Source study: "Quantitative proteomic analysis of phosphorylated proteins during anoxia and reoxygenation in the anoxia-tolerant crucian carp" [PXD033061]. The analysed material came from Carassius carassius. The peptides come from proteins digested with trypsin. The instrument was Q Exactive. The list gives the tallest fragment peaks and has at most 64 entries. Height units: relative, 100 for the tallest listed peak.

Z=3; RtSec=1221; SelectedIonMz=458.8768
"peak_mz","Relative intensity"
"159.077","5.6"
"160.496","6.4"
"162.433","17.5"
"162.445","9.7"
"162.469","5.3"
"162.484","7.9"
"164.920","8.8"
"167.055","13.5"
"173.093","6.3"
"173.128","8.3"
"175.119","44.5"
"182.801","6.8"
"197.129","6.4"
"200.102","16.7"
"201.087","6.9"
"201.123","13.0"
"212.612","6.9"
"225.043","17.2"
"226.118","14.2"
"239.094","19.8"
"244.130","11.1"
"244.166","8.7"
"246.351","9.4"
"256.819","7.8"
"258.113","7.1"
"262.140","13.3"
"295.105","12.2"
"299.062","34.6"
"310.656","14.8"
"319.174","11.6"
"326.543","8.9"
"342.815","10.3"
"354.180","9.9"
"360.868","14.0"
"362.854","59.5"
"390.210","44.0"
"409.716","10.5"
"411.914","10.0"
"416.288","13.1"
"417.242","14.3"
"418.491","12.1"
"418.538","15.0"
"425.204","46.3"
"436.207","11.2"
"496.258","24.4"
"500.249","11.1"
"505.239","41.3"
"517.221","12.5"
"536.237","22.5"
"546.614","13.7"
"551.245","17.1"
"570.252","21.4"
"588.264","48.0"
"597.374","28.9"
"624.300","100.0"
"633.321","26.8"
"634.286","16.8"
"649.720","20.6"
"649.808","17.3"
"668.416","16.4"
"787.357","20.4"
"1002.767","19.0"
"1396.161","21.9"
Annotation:
226.118	b2-H2O
244.130	b2
262.140	y2
425.204	y3
517.221	b5
536.237	y4-NH3
570.252	b6-H2O
588.264	b6
624.300	y5
787.357	y6
Top candidate: DKGESAYAQYDK (near certain, 99%)
Elemental formula: C59H87N15O23; Error: -1.0 ppm; Bond coverage: 6 of 11; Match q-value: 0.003; Order taken from the database: D1-K2, G3-S5, A8-Q9, D11-K12